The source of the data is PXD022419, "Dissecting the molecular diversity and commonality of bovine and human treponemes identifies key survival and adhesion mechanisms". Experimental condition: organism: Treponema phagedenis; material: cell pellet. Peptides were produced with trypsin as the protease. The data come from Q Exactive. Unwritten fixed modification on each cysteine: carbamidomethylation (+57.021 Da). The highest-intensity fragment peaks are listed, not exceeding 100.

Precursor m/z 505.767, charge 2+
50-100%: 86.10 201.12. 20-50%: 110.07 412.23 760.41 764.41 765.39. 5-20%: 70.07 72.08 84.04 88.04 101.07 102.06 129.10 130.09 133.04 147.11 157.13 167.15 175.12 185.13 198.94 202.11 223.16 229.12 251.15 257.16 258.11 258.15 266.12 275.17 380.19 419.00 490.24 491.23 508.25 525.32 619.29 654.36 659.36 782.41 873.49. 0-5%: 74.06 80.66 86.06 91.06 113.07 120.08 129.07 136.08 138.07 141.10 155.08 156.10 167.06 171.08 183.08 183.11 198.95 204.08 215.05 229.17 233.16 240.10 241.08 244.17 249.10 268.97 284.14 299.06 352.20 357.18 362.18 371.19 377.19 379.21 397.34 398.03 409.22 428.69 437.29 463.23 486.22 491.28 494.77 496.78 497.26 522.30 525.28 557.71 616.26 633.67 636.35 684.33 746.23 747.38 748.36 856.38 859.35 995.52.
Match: DIQEIHQK
P(correct): 0.99
Mods: none; Chemical formula: C43H71N13O15; Theoretical neutral mass: 1009.5193 Da; Intensity explained: 61%; Source protein: Thymidylate kinase (tmk, A0A0B7GSY6); Protein positions: 196-203
Fragment matches:
147.11	y1
275.17	y2
412.23	y3
525.32	y4
654.36	y5
782.41	y6
229.12	b2
357.18	b3
486.22	b4
129.10	y1-H2O
130.09	y1-NH3
257.16	y2-H2O
258.15	y2-NH3
636.35	y5-H2O
764.41	y6-H2O
765.39	y6-NH3
88.04	a1
201.12	a2
497.26	prec-NH3^2
240.10	int QE-H2O
258.11	int QE
266.12	int HQ
362.18	int EIH-H2O
371.19	int IQE
379.21	int IHQ
380.19	int EIH
508.25	int QEIH
84.04	Imm-E-H2O
86.10	Imm-L/I
101.07	Imm-Q
102.06	Imm-E
110.07	Imm-H
Likely also present: HLTHIYAR (2+), giving y1 175.12, b2 251.15, b3 352.20, y3 409.22, y4 522.30, y5 659.36, y6 760.41, y7 873.49